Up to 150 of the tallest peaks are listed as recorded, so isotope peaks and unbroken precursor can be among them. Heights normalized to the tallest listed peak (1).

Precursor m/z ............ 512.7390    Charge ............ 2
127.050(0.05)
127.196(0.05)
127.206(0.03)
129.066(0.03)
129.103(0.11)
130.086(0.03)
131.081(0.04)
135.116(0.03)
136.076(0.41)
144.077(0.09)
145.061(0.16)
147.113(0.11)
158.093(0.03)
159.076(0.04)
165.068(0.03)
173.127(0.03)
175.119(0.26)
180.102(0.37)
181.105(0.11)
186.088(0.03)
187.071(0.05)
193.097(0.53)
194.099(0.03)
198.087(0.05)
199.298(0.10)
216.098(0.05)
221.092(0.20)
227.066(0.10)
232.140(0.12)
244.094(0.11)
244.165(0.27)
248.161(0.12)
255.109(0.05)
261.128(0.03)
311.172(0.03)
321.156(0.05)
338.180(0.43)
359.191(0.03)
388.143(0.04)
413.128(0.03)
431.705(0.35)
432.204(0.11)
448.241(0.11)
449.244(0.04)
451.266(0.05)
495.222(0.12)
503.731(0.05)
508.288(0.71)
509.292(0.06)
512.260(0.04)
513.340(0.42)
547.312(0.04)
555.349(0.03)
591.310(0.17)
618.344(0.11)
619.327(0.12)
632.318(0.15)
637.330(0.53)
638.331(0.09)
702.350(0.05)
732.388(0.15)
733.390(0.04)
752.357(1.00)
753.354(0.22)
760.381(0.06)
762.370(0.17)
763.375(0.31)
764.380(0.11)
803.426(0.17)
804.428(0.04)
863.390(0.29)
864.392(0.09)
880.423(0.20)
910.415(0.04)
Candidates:
* GSQDEGLYR | 99%
Elemental formula: C42H65N13O17
Theoretical neutral mass: 1023.4621 Da
Precursor mass error: +1.3 ppm
Explained intensity: 52%
Backbone bonds with an ion: 7 of 8
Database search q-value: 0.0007
Marked peaks: 175.12 y1, 338.18 y2, 451.27 y3, 508.29 y4, 637.33 y5, 752.36 y6, 880.42 y7, 145.06 b2, 388.14 b4, 158.09 y1-NH3, 321.16 y2-NH3, 863.39 y7-NH3, 431.71 y7-H2O++, 127.05 b2-H2O, 255.11 b3-H2O, 503.73 precursor-H2O++, 159.08 EG-CO internal, 187.07 EG internal, 198.09 SQ-H2O internal, 216.10 SQ internal, 244.09 QD internal, 136.08 imm Y, 432.20 y7-H2O++ M+1, 509.29 y4 M+1, 638.33 y5 M+1, 753.35 y6 M+1, 864.39 y7-NH3 M+1

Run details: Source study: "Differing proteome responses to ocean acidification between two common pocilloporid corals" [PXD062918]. The sample is from Stylophora pistillata. Conditions of this sample: material: whole body tissue; treatment: seawater pCO2 ~480 ppm (control); time: 62 days; medium: seawater at 28 C; method: Q Exactive HF, label-free. Digestion protease: trypsin. Fragmentation: HCD.